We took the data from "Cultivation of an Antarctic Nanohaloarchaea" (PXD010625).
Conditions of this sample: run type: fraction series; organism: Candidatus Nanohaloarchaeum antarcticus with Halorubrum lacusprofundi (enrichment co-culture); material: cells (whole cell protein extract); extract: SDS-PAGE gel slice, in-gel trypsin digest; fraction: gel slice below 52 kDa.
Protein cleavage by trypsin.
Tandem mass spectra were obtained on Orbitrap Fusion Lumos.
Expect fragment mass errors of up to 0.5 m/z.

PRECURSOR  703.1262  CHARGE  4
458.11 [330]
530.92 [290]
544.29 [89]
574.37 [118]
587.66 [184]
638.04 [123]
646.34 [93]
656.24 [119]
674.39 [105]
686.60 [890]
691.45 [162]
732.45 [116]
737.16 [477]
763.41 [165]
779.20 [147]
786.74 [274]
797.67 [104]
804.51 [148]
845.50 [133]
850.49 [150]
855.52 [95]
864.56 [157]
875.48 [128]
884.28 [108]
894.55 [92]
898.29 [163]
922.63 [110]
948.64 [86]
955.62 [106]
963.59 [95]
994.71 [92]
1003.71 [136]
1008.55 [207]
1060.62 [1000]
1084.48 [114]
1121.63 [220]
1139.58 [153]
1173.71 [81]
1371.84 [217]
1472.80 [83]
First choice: VMLAEFIYDGVVTPTLPLSPFKESR 99%
PTMs: none | Formula: C131H205N29O37S | Explained intensity: 74% | Cleavages seen: 14 of 24 | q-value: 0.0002 | Precursor neutral mass: 2808.476 Da | Residues the ladder does not order: V1-E5, Y8-D9, P20-R25
Peak assignments: 458.11 is y12+++; 530.92 is y9++; 544.29 is b5+; 587.66 is y10++; 638.04 is y11++; 686.60 is y12++; 691.45 is b6+; 737.16 is y13++; 763.41 is y6+; 786.74 is y14++; 804.51 is b7+; 850.49 is y7+; 864.56 is y16++; 875.48 is b16++; 963.59 is y8+; 994.71 is y18-H2O++; 1003.71 is y18++; 1060.62 is y9+; 1121.63 is b10-H2O+; 1139.58 is b10+; 1173.71 is y10+; 1371.84 is y12+; 1472.80 is y13+